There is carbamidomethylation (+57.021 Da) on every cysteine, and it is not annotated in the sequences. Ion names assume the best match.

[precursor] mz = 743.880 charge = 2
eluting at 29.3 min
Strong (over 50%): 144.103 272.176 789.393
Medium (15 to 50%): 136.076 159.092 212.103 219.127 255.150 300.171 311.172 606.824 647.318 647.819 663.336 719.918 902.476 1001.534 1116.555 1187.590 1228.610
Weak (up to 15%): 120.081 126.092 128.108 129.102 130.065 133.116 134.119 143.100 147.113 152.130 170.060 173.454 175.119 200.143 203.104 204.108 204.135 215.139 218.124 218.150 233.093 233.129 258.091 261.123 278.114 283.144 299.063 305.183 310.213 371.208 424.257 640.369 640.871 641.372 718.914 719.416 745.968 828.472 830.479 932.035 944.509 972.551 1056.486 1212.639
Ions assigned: y1+ +K 147.113, y2+ +A 218.150, y9+ 944.509, y10+ +G 1001.534, y11+ +N(deam) 1116.555, y12+ +A 1187.590, b2+ +WL 300.171, b3+ +A 371.208, y1-H2O+ 129.102, a2+ 272.176, immonium W 159.092
Sequence: WLAN(deam)GAQPTETVAK (90%)
Matched intensity: 26%
Bonds covered: 6 of 13
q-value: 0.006
Measured neutral mass: 1485.745 Da

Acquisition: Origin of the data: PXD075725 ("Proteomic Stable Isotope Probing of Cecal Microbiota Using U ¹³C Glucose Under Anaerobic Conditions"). The peptides result from digestion with trypsin. The mass spectrometer used was Orbitrap Fusion Lumos, with HCD as the fragmentation method.